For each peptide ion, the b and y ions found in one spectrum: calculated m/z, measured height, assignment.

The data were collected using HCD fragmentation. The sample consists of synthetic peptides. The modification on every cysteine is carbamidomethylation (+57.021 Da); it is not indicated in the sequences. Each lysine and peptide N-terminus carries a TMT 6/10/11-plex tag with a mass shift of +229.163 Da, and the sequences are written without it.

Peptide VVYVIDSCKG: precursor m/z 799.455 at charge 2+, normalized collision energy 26
329.2386 689 b1+
428.3070 490 b2+
433.2972 90 y2+
591.3704 430 b3+
593.3278 120 y3+
680.3599 999 y4+
690.4388 529 b4+
761.9388 420 b9++
795.3868 589 y5+
803.5228 360 b5+
908.4709 679 y6+
918.5498 909 b6+
1005.5818 100 b7+
1007.5393 440 y7+
1170.6027 869 y8+
1269.6710 949 y9+

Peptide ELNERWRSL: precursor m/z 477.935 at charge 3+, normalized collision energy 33
219.1339 166 y2+
359.2128 999 b1+
375.2350 166 y3+
436.2454 500 b5++
472.2969 333 b2+
537.2961 333 y8++
561.3143 500 y4+
586.3398 500 b3+
715.3824 166 b4+

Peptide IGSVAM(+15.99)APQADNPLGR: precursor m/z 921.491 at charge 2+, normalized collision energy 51
175.1190 779 y1+
232.1404 280 y2+
343.2543 629 b1+
345.2245 60 y3+
400.2757 629 b2+
442.2773 529 y4+
487.3078 999 b3+
556.3202 869 y5+
586.3762 539 b4+
657.4133 589 b5+
671.3471 30 y6+
742.3842 20 y7+
804.4487 30 b6+
875.4858 10 b7+
967.4955 50 y9+
1038.5327 30 y10+

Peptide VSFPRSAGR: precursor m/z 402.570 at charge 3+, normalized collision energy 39
175.1190 340 y1+
232.1404 100 y2+
303.1775 150 y3+
322.1854 170 y6++
329.2386 390 b1+
390.2096 609 y4+
395.7196 80 y7++
408.7501 130 b5++
416.2707 999 b2+
439.2356 260 y8++
487.7847 30 b7++
516.2954 120 b8++
563.3391 260 b3+
643.3634 20 y6+
877.4639 20 y8+

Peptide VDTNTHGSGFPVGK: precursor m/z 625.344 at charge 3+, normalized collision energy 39
315.2128 90 y4++
329.2386 70 b1+
376.2757 120 y1+
433.2972 579 y2+
444.2656 160 b2+
449.2350 170 b6++
477.7458 240 b7++
521.2618 170 b8++
532.3656 230 y3+
545.3132 90 b3+
549.7725 300 b9++
557.8140 20 y9++
623.3067 50 b10++
629.4184 999 y4+
659.3562 280 b4+
760.4039 420 b5+
776.4868 70 y5+
833.5082 80 y6+
897.4628 40 b6+
920.5403 50 y7+
977.5618 100 y8+
1098.5377 20 b9+
1245.6061 10 b10+

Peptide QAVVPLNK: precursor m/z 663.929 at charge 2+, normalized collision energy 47
358.2288 719 b1+
376.2757 210 y1+
429.2659 999 b2+
490.3187 190 y2+
528.3343 609 b3+
603.4027 60 y3+
627.4027 150 b4+
700.4555 290 y4+
799.5239 30 y5+

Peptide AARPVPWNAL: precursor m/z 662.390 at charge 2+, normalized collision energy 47
132.1019 423 y1+
159.0946 730 immonium W
203.1390 230 y2+
301.2073 999 b1+
317.1819 38 y3+
362.7370 346 b5++
372.2444 884 b2+
411.2634 423 b6++
504.3030 269 b7++
528.3455 269 b3+
561.3245 230 b8++
600.3140 307 y5+
625.3983 154 b4+
724.4667 115 b5+
1007.5988 77 b7+

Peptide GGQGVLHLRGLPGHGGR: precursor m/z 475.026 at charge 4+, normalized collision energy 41
175.1190 400 y1+
213.6140 240 y4++
232.1404 90 y2+
242.1248 50 y5++
287.1917 140 b1+
289.1619 549 y3+
290.6512 40 y6++
344.2131 380 b2+
386.2197 10 y11+++
426.2208 150 y4+
439.7559 80 b7++
453.7545 10 y9++
472.2717 539 b3+
483.2422 250 y5+
496.2979 30 b8++
510.2965 70 y10++
529.2932 999 b4+
574.3485 60 b9++
578.8259 70 y11++
580.2950 260 y6+
602.8593 50 b10++
628.3616 330 b5+
635.3680 40 y12++
659.4012 20 b11++
693.3791 30 y7+
741.4457 240 b6+
750.4006 160 y8+
878.5046 30 b7+
991.5886 20 b8+
1019.5857 20 y10+

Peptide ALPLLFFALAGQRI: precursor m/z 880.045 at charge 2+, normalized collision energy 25
301.2073 330 b1+
414.2914 999 b2+
473.2831 40 y4+
511.3441 20 b3+
544.3202 40 y5+
624.4282 90 b4+
657.4042 30 y6+
728.4413 40 y7+
729.9452 30 y13++
737.5123 80 b5+
814.4979 40 b13++
875.5098 60 y8+
884.5807 70 b6+
1022.5782 60 y9+
1135.6622 30 y10+
1215.7703 20 b9+
1345.7991 170 y12+
1458.8832 30 y13+

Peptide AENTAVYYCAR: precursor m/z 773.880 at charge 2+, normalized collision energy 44
175.1190 809 y1+
246.1561 220 y2+
301.2073 509 b1+
406.1867 150 y3+
430.2499 420 b2+
544.2928 330 b3+
559.2584 40 y9++
569.2501 150 y4+
645.3405 589 b4+
716.3776 999 b5+
732.3134 120 y5+
815.4460 579 b6+
831.3818 70 y6+
902.4189 110 y7+
978.5094 150 b7+
1003.4666 50 y8+
1117.5095 100 y9+
1246.5521 50 y10+

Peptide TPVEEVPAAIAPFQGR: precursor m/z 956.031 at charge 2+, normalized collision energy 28
331.2179 999 b1+
785.4243 200 b5+
884.4927 599 b6+
1027.5684 799 y10+
1580.8431 400 y15+

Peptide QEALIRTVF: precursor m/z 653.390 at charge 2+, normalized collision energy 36
166.0863 70 y1+
265.1547 40 y2+
358.2288 230 b1+
470.7925 440 b6++
487.2714 300 b2+
521.3163 200 b7++
522.3035 80 y4+
558.3085 450 b3+
570.8505 190 b8++
635.3875 70 y5+
671.3926 999 b4+
748.4716 90 y6+
784.4766 410 b5+
819.5087 370 y7+
948.5513 350 y8+

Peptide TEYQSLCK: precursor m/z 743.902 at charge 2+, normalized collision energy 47
331.2179 659 b1+
376.2757 390 y1+
460.2605 999 b2+
536.3064 330 y2+
623.3238 300 b3+
649.3904 100 y3+
736.4225 130 y4+
751.3824 280 b4+
838.4144 150 b5+
864.4811 30 y5+
951.4985 20 b6+
1027.5444 20 y6+